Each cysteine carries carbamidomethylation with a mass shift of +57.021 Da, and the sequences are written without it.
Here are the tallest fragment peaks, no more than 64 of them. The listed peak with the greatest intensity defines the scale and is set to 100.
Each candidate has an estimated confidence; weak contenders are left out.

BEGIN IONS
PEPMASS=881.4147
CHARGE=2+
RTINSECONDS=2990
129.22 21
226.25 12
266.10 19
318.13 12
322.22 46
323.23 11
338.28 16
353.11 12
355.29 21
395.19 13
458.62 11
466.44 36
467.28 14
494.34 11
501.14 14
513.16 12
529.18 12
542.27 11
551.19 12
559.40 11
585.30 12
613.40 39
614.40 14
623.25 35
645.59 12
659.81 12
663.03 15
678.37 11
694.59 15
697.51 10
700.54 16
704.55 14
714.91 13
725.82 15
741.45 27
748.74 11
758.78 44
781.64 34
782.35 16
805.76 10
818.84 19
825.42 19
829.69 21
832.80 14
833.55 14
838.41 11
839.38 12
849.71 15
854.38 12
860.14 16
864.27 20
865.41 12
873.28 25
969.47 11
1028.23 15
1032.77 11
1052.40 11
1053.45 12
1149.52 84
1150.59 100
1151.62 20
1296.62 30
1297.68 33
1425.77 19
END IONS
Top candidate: LSHQFPGGSIDEGDFR [confident]
Theoretical neutral mass: 1760.8118 Da | Precursor mass error: +1.7 ppm | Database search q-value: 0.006 | Source protein: C4-dicarboxylate ABC transporter (dctP, A0A1S1P477) | Taxon: Methylorubrum extorquens | Precursor neutral mass: 1760.815 Da | Order not shown by the fragments: L1-S2, G7-D11, G13-D14, F15-R16
Fragment matches: y_2+ 322.22; y_4+ 494.34; y_5+ 623.25; y_10+ 1052.40; y_11+ 1149.52; y_12+ 1296.62; y_14++ 781.64; b_3+ 338.28; b_4+ 466.44; b_5+ 613.40; a_5+ 585.30; b_4+ iso1 467.28; b_5+ iso1 614.40

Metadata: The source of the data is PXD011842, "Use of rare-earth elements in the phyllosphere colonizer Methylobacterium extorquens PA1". Sample origin: Methylorubrum extorquens PA1. Experimental condition: strain: PA1; material: bacterial cells. The peptides result from digestion with trypsin. Precursors were fragmented using HCD; instrument: Orbitrap Fusion. Fragment m/z values are accurate only to about 0.5.